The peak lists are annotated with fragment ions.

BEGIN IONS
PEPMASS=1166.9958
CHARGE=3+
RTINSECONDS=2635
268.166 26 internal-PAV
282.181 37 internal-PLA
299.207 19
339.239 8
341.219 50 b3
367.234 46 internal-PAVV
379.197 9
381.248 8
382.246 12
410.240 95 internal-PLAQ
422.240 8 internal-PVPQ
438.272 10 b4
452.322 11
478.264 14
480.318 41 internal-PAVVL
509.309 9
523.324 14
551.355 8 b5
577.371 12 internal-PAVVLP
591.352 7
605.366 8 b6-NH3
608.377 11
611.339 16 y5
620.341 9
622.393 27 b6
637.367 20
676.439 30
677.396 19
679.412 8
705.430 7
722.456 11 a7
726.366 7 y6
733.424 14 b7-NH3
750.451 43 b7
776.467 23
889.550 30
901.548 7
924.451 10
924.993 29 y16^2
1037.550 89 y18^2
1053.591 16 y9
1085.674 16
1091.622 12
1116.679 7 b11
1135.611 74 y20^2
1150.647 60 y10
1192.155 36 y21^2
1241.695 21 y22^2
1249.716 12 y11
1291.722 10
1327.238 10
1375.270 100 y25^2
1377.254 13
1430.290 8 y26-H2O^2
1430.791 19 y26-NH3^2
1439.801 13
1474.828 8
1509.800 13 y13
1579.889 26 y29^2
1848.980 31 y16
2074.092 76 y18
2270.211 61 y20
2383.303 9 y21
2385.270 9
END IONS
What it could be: {"NILPLAQPAVVLPVPQPEIMEVPKAKDTVYTK": "secure"}
Mods: none
Chemical formula: C162H268N38O45S
Error: +2.4 ppm
Taxon: Homo sapiens
Precursor neutral mass: 3497.966 Da

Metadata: Source organism: Homo sapiens. Sample conditions: material: breast milk. The peptide ions were fragmented by HCD.